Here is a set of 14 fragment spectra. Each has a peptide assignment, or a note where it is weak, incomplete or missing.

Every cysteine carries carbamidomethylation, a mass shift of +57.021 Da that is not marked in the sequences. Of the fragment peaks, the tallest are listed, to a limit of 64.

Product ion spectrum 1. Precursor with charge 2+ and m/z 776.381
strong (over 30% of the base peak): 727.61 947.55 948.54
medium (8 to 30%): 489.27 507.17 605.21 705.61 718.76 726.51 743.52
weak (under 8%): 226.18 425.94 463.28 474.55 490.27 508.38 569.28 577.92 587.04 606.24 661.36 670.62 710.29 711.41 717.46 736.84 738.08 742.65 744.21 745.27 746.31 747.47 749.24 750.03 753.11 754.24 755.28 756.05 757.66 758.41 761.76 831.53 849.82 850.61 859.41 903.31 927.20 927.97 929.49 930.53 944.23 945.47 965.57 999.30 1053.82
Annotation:
569.28	y5
947.55	y9
474.55	y9^2
605.21	b5
929.49	y9-H2O
507.17	b5-H3PO4
727.61	p-H3PO4^2
606.24	b5 isotope
948.54	y9 isotope
Suggested sequence: (-17.03)-QTS(+79.97)PKPPPSPSPLR (fairly high)
Bonds covered: 2 of 13
Protein: UDP-glucuronic acid decarboxylase 5 (UXS5, Q9SN95)
Measured neutral mass: 1550.747 Da
Order not shown by the fragments: Q1-K5, P6-S9, P10-R14

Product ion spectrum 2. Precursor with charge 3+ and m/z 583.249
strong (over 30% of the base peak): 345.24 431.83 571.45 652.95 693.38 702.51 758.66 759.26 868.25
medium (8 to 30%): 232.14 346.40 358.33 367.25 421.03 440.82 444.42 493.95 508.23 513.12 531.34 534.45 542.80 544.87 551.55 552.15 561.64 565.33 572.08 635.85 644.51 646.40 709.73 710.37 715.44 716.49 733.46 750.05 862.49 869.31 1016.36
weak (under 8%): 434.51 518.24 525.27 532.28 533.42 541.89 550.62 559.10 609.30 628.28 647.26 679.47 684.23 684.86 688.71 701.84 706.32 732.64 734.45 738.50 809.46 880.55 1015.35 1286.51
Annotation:
232.14	y2
345.24	y3
444.42	y4
531.34	y5
646.40	y6
733.46	y7
367.25	y7^2
880.55	y8
440.82	y8^2
868.25	b7
1015.35	b8
508.23	b8^2
552.15	b9^2
609.30	b10^2
652.95	b11^2
702.51	b12^2
759.26	b13^2
628.28	y6-H2O
358.33	y7-H2O^2
862.49	y8-H2O
431.83	y8-H2O^2
541.89	y10-H2O^2
1286.51	b11-H2O
693.38	b12-H2O^2
709.73	b13-H3PO4^2
738.50	b14-H3PO4^2
532.28	y5 isotope
647.26	y6 isotope
734.45	y7 isotope
869.31	b7 isotope
Suggested sequence: HLS(+79.97)DDGYFSDSVLGR (fairly high); or HLSDDGY(+79.97)FSDSVLGR (very low)
Too few site-determining ions to place the modification firmly.
Bonds covered: 7 of 14
Measured neutral mass: 1746.725 Da
Order not shown by the fragments: H1-Y7, G14-R15

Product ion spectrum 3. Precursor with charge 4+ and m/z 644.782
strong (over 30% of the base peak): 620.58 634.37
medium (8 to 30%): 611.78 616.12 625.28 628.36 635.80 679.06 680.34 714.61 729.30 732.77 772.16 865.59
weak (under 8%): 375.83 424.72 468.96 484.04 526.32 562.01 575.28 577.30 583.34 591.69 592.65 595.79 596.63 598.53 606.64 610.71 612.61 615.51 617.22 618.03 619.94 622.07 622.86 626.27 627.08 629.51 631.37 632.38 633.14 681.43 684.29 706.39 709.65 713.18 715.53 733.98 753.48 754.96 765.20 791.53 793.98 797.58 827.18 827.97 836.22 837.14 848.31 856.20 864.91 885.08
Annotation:
680.34	y6
865.59	y8
635.80	y12^2
679.06	y13^2
714.61	y14^2
772.16	y15^2
848.31	b7
620.58	p-H3PO4^4
681.43	y6 isotope
Suggested sequence: VS(+79.97)NKSHDWDASSSETGKPSFSSR (low); or VSNKS(+79.97)HDWDASSSETGKPSFSSR (low)
Too few site-determining ions to place the modification firmly.
Measured neutral mass: 2575.099 Da

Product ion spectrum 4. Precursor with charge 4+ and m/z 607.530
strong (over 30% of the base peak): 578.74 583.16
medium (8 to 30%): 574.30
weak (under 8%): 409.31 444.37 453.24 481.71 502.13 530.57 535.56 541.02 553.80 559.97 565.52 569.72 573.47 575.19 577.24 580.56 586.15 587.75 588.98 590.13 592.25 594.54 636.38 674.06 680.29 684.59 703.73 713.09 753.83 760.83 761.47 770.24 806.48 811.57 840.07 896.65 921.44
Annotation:
636.38	y5
684.59	y12^2
713.09	y13^2
502.13	b8^2
680.29	b12^2
811.57	b14^2
840.07	b15^2
453.24	b8-H3PO4^2
583.16	p-H3PO4^4
Suggested sequence: RYEQGS(+79.97)SDGGNKFDGLNLYVK (low); or RYEQGSS(+79.97)DGGNKFDGLNLYVK (very low)
Too few site-determining ions to place the modification firmly.
Measured neutral mass: 2426.091 Da

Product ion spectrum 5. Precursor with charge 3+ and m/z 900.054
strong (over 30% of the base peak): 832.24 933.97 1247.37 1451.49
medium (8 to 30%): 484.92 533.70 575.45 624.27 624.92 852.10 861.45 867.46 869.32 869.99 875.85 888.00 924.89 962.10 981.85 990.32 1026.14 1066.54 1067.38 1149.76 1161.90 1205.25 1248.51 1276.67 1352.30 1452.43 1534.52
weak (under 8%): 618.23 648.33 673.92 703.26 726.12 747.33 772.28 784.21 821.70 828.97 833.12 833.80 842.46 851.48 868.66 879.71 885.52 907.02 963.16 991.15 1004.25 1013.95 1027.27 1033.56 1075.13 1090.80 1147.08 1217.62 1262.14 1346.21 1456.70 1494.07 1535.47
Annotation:
618.23	y6
1066.54	y10
533.70	y10^2
1247.37	y11
624.27	y11^2
673.92	y12^2
747.33	y13^2
869.32	y15^2
933.97	y16^2
990.32	y17^2
1026.14	y18^2
1147.08	y20^2
648.33	b5
832.24	b7
1205.25	b10
1352.30	b11
1451.49	b12
726.12	b12^2
1276.67	b22^2
575.45	y11-H3PO4^2
624.92	y12-H3PO4^2
924.89	y16-H2O^2
1534.52	b13-H3PO4
484.92	y10-H3PO4^2 or y9^2
867.46	p-H3PO4^3
833.12	b7 isotope
1067.38	y10 isotope
1248.51	y11 isotope
1452.43	b12 isotope
1535.47	b13-H3PO4 isotope
Suggested sequence: FEELEAIEDEFVT(+79.97)PPSS(+79.97)PTSSVK (medium); or FEELEAIEDEFVT(+79.97)PPS(+79.97)SPTSSVK (very low)
Too few site-determining ions to place the modification firmly.
Measured neutral mass: 2697.140 Da

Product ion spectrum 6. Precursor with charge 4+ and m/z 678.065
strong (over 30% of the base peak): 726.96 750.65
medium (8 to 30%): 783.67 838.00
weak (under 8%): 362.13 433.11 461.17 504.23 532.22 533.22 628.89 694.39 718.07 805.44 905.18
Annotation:
726.96	y19^3
783.67	y21^3
362.13	b3
461.17	b4
532.22	b5
750.65	y20^3 or y21-H3PO4^3
838.00	y22^3 or y23-H3PO4^3
533.22	b5 isotope
Suggested sequence: VVYVAPPRPPS(+79.97)PVREGSEEGSS(+79.97)PR (very low); or VVYVAPPRPPSPVREGS(+79.97)EEGSS(+79.97)PR (very low); or VVYVAPPRPPSPVREGSEEGS(+79.97)S(+79.97)PR (very low); or VVYVAPPRPPS(+79.97)PVREGSEEGS(+79.97)SPR (very low)
Too few site-determining ions to place the modification firmly.
Measured neutral mass: 2708.231 Da

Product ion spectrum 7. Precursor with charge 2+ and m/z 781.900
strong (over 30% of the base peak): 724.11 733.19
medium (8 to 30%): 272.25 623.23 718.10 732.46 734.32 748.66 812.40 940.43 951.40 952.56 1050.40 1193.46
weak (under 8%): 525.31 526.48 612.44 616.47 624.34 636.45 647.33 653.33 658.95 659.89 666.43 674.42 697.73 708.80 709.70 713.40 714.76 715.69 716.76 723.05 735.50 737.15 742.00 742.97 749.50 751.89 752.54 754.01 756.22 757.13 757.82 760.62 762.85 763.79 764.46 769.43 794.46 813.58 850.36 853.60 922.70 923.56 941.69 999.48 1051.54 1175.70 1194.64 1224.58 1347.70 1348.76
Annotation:
272.25	y2
623.23	y5
850.36	y7
951.40	y8
1050.40	y9
1347.70	y12
674.42	y12^2
718.10	y13^2
612.44	b6
713.40	b7
812.40	b8
940.43	b9
525.31	y5-H3PO4
653.33	y6-H3PO4
752.54	y7-H3PO4
853.60	y8-H3PO4
794.46	b8-H2O
1193.46	b12-H3PO4
733.19	p-H3PO4^2
526.48	y5-H3PO4 isotope
624.34	y5 isotope
813.58	b8 isotope
1194.64	b12-H3PO4 isotope
1348.76	y12 isotope
Suggested sequence: KSPTVVTVQPSS(+79.97)PR (fairly high); or KSPTVVTVQPS(+79.97)SPR (very low)
Too few site-determining ions to place the modification firmly.
Bonds covered: 8 of 13
Measured neutral mass: 1561.785 Da
Order not shown by the fragments: P3-V5, P10-S12, P13-R14

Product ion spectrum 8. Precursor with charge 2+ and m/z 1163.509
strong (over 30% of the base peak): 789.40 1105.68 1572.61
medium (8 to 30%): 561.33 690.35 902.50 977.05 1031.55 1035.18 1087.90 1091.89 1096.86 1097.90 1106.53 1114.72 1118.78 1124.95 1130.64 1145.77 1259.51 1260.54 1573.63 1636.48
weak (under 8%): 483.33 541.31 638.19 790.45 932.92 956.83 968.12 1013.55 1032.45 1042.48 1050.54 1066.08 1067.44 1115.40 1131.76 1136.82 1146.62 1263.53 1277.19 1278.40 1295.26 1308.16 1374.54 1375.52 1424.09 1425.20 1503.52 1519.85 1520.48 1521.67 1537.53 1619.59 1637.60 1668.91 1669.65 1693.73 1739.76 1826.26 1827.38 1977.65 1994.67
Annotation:
561.33	y5
690.35	y6
789.40	y7
902.50	y8
1031.55	y9
1130.64	y10
1259.51	y11
1374.54	y12
1572.61	y14
1739.76	y15
1035.18	y19^2
1067.44	b10
1537.53	b14
1013.55	y9-H2O
483.33	b5-NH3
1619.59	b15-NH3
1114.72	p-H3PO4^2
790.45	y7 isotope
1032.45	y9 isotope
1131.76	y10 isotope
1260.54	y11 isotope
1375.52	y12 isotope
1573.63	y14 isotope
Suggested sequence: WAAGNSS(+79.97)PTDEVEIVEEVGEK (fairly high); or WAAGNS(+79.97)SPTDEVEIVEEVGEK (very low)
Too few site-determining ions to place the modification firmly.
Bonds covered: 11 of 20
Measured neutral mass: 2325.003 Da
Order not shown by the fragments: W1-A2, A3-S6, P8-T9, E17-K21

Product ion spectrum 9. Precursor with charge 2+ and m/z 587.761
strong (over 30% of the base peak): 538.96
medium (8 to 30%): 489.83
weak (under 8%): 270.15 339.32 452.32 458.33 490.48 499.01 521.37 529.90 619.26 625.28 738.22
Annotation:
458.33	y3
270.15	b2
339.32	b3-H3PO4
452.32	b4-H3PO4
619.26	b5-H3PO4
538.96	p-H3PO4^2
Suggested sequence: RLS(+79.97)LS(+79.97)PWR (high)
Bonds covered: 2 of 7
Measured neutral mass: 1173.507 Da
Order not shown by the fragments: R1-L2, S3-S5, P6-R8

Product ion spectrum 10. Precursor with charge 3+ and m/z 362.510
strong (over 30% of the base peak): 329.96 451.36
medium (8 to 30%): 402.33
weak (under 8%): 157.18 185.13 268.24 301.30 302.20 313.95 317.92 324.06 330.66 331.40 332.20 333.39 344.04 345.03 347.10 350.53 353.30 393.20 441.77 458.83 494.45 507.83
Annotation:
347.10	y6^2
451.36	y8^2
507.83	y9^2
402.33	y8-H3PO4^2
458.83	y9-H3PO4^2
441.77	b9-H3PO4^2
157.18	a2
Suggested sequence: ALAHLLHGS(+79.97)S (fairly high); or ALAHLLHGSS(+79.97) (very low)
Too few site-determining ions to place the modification firmly.
Bonds covered: 3 of 9
Measured neutral mass: 1084.508 Da
Order not shown by the fragments: A3-H4, L5-S10

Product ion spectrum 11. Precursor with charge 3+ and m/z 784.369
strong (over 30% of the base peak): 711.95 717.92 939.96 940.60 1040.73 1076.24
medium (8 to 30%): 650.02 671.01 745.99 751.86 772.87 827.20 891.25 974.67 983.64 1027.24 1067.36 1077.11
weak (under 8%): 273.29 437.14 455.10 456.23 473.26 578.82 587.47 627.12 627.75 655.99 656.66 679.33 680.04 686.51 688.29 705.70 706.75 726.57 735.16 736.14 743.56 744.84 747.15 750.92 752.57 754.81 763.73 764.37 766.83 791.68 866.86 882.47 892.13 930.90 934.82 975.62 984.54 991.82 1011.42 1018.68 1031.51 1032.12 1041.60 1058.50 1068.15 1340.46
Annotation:
1340.46	y12
671.01	y12^2
827.20	y15^2
939.96	y17^2
983.64	y18^2
1040.73	y19^2
1076.24	y20^2
717.92	y20^3
473.26	b5
1011.42	b10
1058.50	y10-H3PO4
974.67	y18-H2O^2
650.02	y18-H2O^3
1027.24	y20-H3PO4^2
744.84	b15-H3PO4^2
891.25	y16^2 or y17-H3PO4^2
1067.36	y20-H2O^2 or y20-NH3^2
751.86	p-H3PO4^3
Suggested sequence: TVANSPEALQSPHSS(+79.97)ESAFALK (low); or TVANSPEALQSPHS(+79.97)SESAFALK (very low); or TVANSPEALQSPHSSES(+79.97)AFALK (very low)
Too few site-determining ions to place the modification firmly.
Measured neutral mass: 2350.085 Da

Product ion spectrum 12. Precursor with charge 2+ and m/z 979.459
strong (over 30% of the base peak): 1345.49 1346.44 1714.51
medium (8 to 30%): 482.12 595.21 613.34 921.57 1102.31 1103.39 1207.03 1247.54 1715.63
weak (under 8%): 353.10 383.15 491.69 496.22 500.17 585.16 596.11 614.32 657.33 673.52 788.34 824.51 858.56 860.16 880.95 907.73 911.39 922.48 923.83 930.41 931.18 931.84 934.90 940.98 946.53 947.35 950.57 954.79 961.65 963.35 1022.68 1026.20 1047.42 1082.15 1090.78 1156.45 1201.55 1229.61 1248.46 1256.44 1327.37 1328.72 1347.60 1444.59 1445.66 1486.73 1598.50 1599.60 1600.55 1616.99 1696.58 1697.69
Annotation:
657.33	y6
911.39	y8
1345.49	y12
1444.59	y13
858.56	y16^2
613.34	b6
1047.42	b10
1486.73	b14
1599.60	b15
1714.51	b16
1247.54	y12-H3PO4
1327.37	y12-H2O
595.21	b6-H2O
585.16	a6
596.11	b6-H2O isotope
614.32	b6 isotope
1346.44	y12 isotope
1445.66	y13 isotope
1600.55	b15 isotope
Suggested sequence: LELSAVPSSYSS(+79.97)GQLDPK (medium); or LELSAVPSSYS(+79.97)SGQLDPK (very low)
Too few site-determining ions to place the modification firmly.
Protein: glucose-6-phosphate 1-epimerase (At5g57330, A0A178UC08)
Measured neutral mass: 1956.903 Da

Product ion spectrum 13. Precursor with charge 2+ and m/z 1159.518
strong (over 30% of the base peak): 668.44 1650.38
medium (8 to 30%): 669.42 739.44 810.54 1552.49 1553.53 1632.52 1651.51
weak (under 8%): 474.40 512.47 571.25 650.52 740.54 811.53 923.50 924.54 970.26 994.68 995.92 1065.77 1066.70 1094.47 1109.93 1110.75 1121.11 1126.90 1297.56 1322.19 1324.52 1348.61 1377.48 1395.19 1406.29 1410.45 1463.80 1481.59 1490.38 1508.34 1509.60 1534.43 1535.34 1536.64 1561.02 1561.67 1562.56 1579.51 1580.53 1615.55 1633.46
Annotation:
668.44	y6
739.44	y7
810.54	y8
923.50	y9
994.68	y10
1348.61	y13
1463.80	y14
970.26	b8
1508.34	b13
1579.51	b14
1650.38	b15
650.52	y6-H2O
1297.56	b12-H3PO4
1410.45	b13-H3PO4
1481.59	b14-H3PO4
1552.49	b15-H3PO4
1632.52	b15-H2O
669.42	y6 isotope
740.54	y7 isotope
811.53	y8 isotope
924.54	y9 isotope
1553.53	b15-H3PO4 isotope
1580.53	b14 isotope
1651.51	b15 isotope
Suggested sequence: TVQS(+79.97)DDEDPWAAIAAPPPTTR (low); or T(+79.97)VQSDDEDPWAAIAAPPPTTR (low)
Too few site-determining ions to place the modification firmly.
Measured neutral mass: 2317.021 Da

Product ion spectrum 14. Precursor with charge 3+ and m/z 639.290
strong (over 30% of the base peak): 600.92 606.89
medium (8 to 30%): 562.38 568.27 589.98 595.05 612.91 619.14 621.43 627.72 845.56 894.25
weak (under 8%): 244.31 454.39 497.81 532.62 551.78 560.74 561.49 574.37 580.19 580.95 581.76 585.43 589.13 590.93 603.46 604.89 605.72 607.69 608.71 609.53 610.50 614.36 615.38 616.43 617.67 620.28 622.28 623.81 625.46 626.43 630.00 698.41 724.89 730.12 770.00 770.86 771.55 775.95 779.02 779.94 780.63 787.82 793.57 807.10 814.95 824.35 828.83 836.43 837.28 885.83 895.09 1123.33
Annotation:
698.41	y6
1123.33	y10
562.38	y10^2
894.25	y16^2
793.57	b7
497.81	b9^2
568.27	y5-NH3
824.35	y8-H3PO4
845.56	y16-H3PO4^2
560.74	b11-H3PO4^2
600.92	b11-H2O^2
787.82	b15-H3PO4^2
836.43	b16-H3PO4^2
606.89	p-H3PO4^3
Suggested sequence: KLEIATHNSGS(+79.97)LSSS(+79.97)PK (very low); or KLEIATHNS(+79.97)GSLSSS(+79.97)PK (very low); or KLEIATHNSGS(+79.97)LS(+79.97)SSPK (very low); or KLEIATHNSGS(+79.97)LSS(+79.97)SPK (very low)
Too few site-determining ions to place the modification firmly.
Measured neutral mass: 1914.848 Da

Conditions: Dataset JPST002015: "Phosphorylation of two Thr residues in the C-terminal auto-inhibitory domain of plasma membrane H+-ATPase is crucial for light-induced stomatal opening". Organism of origin: Arabidopsis thaliana. The peptides result from digestion with trypsin. Data acquired on LTQ Orbitrap. Fragments were measured at unit resolution, so match them within 0.5 m/z.